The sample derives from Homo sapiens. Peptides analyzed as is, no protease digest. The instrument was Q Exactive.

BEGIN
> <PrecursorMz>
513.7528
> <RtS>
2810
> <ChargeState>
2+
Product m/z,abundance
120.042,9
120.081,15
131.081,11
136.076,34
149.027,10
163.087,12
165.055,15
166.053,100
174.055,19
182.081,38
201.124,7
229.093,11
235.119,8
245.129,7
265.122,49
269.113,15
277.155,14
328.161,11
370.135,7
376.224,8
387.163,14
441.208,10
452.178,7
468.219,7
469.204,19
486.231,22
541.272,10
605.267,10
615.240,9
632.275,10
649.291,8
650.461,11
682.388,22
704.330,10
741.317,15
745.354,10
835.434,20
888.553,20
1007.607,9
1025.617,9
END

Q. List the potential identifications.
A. SANNVYLVM[+15.9949] (almost certain, 99%)

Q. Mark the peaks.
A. y1 166.053 | y2 265.122 | y4 541.272 | b4 387.163 | b5 486.231 | b6 649.291 | y2-CH4SO 201.124 | b4-NH3 370.135 | b5-H2O 468.219 | b5-NH3 469.204 | b6-NH3 632.275 | b7-NH3 745.354 | a2 131.081 | int. NN 229.093 | int. YL 277.155 | int. NNV 328.161 | int. VYL 376.224 | imm Y 136.076

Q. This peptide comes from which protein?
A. Serine/threonine-protein kinase greatwall (MASTL, Q96GX5), residues 102 to 110.

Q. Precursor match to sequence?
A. From the calculated m/z, 513.7499, an error of +5.7 ppm follows.

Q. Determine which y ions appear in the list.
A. y1, y2 and y4.

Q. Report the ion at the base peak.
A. For m/z 166.053, the assignment is y1: the last residue (M), charge 1+.